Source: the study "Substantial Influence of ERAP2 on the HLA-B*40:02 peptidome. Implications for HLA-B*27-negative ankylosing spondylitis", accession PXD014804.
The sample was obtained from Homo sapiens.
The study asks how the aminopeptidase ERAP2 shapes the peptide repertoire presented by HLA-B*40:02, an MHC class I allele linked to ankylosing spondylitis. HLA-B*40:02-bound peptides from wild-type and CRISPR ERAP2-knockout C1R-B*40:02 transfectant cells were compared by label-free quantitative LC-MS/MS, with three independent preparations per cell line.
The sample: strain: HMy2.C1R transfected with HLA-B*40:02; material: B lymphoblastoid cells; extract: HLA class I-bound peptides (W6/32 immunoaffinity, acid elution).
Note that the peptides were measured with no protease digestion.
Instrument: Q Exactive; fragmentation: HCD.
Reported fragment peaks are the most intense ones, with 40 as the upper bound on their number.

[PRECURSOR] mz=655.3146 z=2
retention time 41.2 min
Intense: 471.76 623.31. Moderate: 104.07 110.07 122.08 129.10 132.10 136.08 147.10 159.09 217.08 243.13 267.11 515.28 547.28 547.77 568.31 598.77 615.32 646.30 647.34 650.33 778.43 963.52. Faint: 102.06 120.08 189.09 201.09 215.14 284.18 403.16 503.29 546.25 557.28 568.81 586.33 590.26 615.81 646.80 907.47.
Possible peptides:
1) SEWEKM(ox)RQSL (0.99)
Modified residues: oxidation on M6; Calculated monoisotopic mass: 1308.6132 Da; Mass error: +1.1 ppm; Explained intensity: 45%; Taxon: Homo sapiens; Observed mass: 1308.615 Da; Order taken from the database: S1-E2, R7-Q8
Fragment annotation: immonium E = 102.06, y1 = 132.10, immonium W = 159.09, a2 = 189.09, b2 = 217.08, b3 = 403.16, y4 = 503.29, y8-CH4SO 2+ = 515.28, b8 2+ = 546.25, y8 2+ = 547.28, y5-CH4SO = 586.33, parent-CH4SO 2+ = 623.31, parent-H2O 2+ = 646.30, parent-NH3 2+ = 646.80, y5 = 650.33, y6 = 778.43, y7 = 907.47